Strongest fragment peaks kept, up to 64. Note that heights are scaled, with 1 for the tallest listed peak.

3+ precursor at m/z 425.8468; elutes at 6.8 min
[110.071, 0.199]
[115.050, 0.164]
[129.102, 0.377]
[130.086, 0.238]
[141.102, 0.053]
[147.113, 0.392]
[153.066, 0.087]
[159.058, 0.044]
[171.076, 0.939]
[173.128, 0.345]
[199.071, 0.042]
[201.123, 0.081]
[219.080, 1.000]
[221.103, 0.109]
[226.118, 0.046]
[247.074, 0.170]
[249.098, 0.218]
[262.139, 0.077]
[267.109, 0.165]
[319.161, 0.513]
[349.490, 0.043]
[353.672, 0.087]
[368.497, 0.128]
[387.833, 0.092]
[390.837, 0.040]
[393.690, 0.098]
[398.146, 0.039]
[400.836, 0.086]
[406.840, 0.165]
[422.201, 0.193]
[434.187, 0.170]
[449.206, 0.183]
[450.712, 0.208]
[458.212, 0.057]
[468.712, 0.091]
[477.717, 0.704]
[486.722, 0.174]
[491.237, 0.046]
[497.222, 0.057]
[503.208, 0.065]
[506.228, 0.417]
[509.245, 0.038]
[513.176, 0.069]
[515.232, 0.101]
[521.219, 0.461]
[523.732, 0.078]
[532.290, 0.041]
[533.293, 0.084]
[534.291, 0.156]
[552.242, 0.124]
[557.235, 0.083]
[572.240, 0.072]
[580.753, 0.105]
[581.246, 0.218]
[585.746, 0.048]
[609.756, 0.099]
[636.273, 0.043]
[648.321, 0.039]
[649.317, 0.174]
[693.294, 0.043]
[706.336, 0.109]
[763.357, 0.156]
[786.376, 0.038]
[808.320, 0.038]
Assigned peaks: 147.113 = y1, 262.139 = y2, 319.161 = y3, 434.187 = y4, 521.219 = y5, 763.357 = y6, 450.712 = y7^2+, 515.232 = y8^2+, 580.753 = y9^2+, 247.074 = b2, 513.176 = b4, 129.102 = y1-H2O, 130.086 = y1-NH3, 503.208 = y5-H2O, 506.228 = y8-H2O^2+, 572.240 = y9-NH3^2+, 219.080 = a2, 249.098 = internal EH-H2O, 267.109 = internal EH, 398.146 = internal MEH, 491.237 = internal EHK(gg)-H2O, 509.245 = internal EHK(gg), 110.071 = imm(H)
Match: DMEHK(gg)SDGDK (99%)
Formula: C49H78N16O22S
Calculated monoisotopic mass: 1274.5197 Da
Precursor mass error: -0.9 ppm
Matched intensity: 49%
Bond coverage: 9 of 9
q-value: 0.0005
Measured neutral mass: 1274.519 Da

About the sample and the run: Origin (species): Phaffia rhodozyma. Experimental condition: strain: CBS 6938; material: cells; time: 12 h culture; extract: K-ε-GG ubiquitin remnant peptide enrichment. The proteins had been digested by trypsin. Note that the data were acquired on Q Exactive HF-X with HCD fragmentation.